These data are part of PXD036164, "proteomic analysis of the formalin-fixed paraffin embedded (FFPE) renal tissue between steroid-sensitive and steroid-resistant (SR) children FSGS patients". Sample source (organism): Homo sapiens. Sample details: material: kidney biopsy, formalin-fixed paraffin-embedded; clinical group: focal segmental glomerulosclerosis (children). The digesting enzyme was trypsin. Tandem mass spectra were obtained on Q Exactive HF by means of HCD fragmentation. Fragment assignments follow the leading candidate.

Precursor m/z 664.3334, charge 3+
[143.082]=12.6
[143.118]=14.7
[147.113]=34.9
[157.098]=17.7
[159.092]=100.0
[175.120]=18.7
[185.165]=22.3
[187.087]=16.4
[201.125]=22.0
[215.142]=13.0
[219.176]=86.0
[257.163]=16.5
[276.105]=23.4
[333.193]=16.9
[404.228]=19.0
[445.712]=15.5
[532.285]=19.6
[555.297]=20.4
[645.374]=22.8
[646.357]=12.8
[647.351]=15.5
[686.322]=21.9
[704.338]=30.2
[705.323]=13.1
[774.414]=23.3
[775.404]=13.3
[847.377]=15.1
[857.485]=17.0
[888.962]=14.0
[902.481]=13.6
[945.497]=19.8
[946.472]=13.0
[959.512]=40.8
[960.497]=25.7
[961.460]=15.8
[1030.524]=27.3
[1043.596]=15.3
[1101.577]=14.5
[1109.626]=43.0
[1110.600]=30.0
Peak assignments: 143.082: int AA; 147.113: y1; 159.092: W immonium; 201.125: int SL; 276.105: b2; 333.193: y2; 404.228: y3; 532.285: y4; 645.374: y5; 686.322: b6-H2O; 704.338: b6; 774.414: y6; 902.481: y7; 959.512: y8; 961.460: b8; 1030.524: y9; 1101.577: y10
Top hit: [Carbamyl]-TMLDSLWAAGQELQAWK (0.75); else another sequence or form (0.25)
Observed mass: 1989.978 Da